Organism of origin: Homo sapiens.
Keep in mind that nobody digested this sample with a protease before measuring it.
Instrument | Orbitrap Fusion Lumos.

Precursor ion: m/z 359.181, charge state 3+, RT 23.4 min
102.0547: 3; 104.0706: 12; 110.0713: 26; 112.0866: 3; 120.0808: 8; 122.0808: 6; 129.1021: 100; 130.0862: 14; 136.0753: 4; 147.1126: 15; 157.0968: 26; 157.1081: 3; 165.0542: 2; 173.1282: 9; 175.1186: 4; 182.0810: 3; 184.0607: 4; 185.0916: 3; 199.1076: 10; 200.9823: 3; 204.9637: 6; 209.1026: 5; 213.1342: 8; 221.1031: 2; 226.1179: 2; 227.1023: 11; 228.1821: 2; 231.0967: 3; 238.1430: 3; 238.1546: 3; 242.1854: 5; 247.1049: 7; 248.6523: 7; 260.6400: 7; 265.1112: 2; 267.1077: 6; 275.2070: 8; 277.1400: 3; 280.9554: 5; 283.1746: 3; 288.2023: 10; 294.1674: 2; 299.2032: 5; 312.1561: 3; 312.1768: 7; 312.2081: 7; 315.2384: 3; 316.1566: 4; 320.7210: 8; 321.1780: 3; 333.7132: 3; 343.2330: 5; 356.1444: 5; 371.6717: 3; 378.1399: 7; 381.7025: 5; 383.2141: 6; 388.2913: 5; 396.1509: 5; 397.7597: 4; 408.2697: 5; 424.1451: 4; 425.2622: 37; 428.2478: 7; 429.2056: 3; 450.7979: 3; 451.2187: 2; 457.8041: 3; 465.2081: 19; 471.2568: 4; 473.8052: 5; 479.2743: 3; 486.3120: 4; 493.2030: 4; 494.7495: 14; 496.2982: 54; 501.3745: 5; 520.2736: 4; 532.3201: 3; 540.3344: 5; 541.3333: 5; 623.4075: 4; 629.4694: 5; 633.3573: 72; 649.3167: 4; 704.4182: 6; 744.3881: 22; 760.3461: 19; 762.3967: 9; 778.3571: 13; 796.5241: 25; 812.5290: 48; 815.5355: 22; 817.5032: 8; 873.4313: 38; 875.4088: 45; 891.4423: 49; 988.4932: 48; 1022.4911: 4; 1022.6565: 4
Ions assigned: immonium E at 102.05, immonium H at 110.07, immonium R-NH3 at 112.09, a2 at 157.10, b2 at 185.09, y3 2+ at 213.13, y4 2+ at 248.65, y2 at 288.20, int PEE at 356.14, int EEH-H2O at 378.14, y6 2+ at 381.70, int EEH at 396.15, y3 at 425.26, y4-NH3 at 479.27, int PEEH at 493.20, y8 2+ at 494.75, y4 at 496.30, y5 at 633.36, y6-H2O at 744.39, y6 at 762.40, y7-H2O at 873.43, y7 at 891.44, y8 at 988.49
Sequences that fit:
1. SPEEHAHRL (0.99)
Molecular formula: C45H70N16O15 | Explained intensity: 42% | Precursor neutral mass: 1074.521 Da